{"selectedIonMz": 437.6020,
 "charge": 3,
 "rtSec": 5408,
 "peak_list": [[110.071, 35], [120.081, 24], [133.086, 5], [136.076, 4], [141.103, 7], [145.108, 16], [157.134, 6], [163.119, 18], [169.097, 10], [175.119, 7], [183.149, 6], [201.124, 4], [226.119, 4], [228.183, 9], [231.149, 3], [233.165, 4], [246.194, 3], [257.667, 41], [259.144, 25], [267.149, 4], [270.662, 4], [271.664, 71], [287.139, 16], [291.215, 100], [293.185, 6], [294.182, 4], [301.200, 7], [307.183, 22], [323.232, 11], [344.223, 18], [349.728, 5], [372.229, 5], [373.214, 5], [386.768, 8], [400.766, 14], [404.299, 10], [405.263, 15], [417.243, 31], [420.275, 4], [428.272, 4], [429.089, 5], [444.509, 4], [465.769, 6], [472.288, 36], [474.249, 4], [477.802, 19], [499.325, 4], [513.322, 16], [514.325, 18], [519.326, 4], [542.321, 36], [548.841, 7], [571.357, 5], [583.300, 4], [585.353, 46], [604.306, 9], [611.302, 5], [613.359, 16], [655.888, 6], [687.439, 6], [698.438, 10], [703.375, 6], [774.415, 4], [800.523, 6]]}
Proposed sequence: (+144.10)-LFHALFFK(+144.10), very likely, 95%
Modified residues: an iTRAQ 4-plex tag on the N-terminus and an iTRAQ 4-plex tag on K8
Elemental formula: C62[13C]6H99N13[15N]2O11
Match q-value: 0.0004
Protein match: Membralin (TMEM259, Q4ZIN3)
Position in protein: 44-51
Precursor neutral mass: 1309.784 Da
Residues whose order the peaks leave open: L1-F2
Fragment annotation: 291.215: y1 | 271.664: b3++ | 585.353: y3 | 542.321: b3 | 110.071: immonium H | 120.081: immonium F | 307.183: b4++ | 514.325: a3 | 613.359: b4 | 405.263: b2 | 698.438: y4 | 420.275: y2-H2O

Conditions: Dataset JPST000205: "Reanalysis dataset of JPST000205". Species of origin: Homo sapiens. Conditions of this sample: strain: HCT116; material: cells; health: colorectal cancer; itraq mix: metastatic clone (116, 117) vs non-metastatic parent clone (114, 115). Enzymatic digestion was performed using trypsin. Acquired on LTQ Orbitrap Velos.